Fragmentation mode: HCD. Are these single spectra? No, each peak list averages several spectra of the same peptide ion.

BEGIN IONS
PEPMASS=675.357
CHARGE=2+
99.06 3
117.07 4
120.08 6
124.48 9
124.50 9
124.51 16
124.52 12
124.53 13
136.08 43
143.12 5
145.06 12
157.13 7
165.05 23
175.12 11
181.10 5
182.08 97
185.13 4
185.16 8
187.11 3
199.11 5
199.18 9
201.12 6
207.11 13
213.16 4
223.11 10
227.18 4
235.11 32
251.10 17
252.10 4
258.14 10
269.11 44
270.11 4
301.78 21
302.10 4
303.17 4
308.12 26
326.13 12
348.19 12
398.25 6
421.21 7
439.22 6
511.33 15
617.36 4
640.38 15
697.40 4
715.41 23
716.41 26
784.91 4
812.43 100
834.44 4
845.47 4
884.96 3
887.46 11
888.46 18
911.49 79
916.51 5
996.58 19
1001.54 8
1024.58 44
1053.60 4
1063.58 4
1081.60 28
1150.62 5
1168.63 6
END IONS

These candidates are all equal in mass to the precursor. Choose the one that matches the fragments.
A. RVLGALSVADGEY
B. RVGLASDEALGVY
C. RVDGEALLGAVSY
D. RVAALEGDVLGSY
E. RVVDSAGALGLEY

The answer is RVAALEGDVLGSY, option D.

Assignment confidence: almost certain
Fragment matches: 812.43 is b8 | 182.08 is y1 | 911.49 is b9 | 269.11 is y2 | 1024.58 is b10 | 136.08 is Imm-Y | 1081.60 is b11 | 308.12 is y3-H2O | 996.58 is a10 | 251.10 is y2-H2O | 511.33 is b5 | 640.38 is b6 | 145.06 is int. GS | 326.13 is y3 | 258.14 is int. LGS | 185.16 is int. VL-CO | 157.13 is int. AL-CO | 421.21 is y4-H2O | 1168.63 is b12 | 439.22 is y4 | 398.25 is b4 | 1150.62 is b12-H2O | 302.10 is int. EGD | 697.40 is b7 | 213.16 is int. VL | 185.13 is int. AL | 1053.60 is a11 | 117.07 is int. GS-CO